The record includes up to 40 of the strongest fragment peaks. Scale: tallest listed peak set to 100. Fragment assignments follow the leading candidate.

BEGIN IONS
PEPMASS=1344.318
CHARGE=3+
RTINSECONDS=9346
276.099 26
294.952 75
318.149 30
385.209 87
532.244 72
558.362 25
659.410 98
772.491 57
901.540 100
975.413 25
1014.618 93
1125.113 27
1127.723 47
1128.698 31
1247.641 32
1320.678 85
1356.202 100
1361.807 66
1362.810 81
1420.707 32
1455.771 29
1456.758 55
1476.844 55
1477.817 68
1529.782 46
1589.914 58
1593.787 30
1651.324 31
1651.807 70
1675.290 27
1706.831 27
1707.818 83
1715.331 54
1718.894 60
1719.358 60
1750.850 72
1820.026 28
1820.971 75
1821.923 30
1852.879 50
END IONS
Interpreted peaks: 318.15 LGM(+15.99) internal, 385.21 b4, 532.24 b5, 558.36 y5, 659.41 y6, 772.49 y7, 901.54 y8, 975.41 b9, 1014.62 y9, 1127.72 y10, 1361.81 y12, 1362.81 y12 13C, 1476.84 y13, 1589.91 y14, 1820.03 y16
Call: DVLGM(+15.99)AQDEM(+15.99)AQAFEDWNKTELDSFLIEITANILK (prob. 0.90)
PTMs: oxidation on M5 and oxidation on M10
Explained intensity: 42%
Backbone bonds with an ion: 13 of 34
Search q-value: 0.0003
Species: Homo sapiens
Observed mass: 4029.932 Da
Residues the ladder does not order: D1-G4, A6-E9, M10-K19, T20-E21, S24-F25, A31-K35

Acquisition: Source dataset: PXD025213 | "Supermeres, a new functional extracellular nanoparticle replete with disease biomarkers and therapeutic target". Taxon: Homo sapiens. The proteins were cleaved with trypsin. The peptide ions were fragmented by HCD; the mass spectrometer was Q Exactive Plus.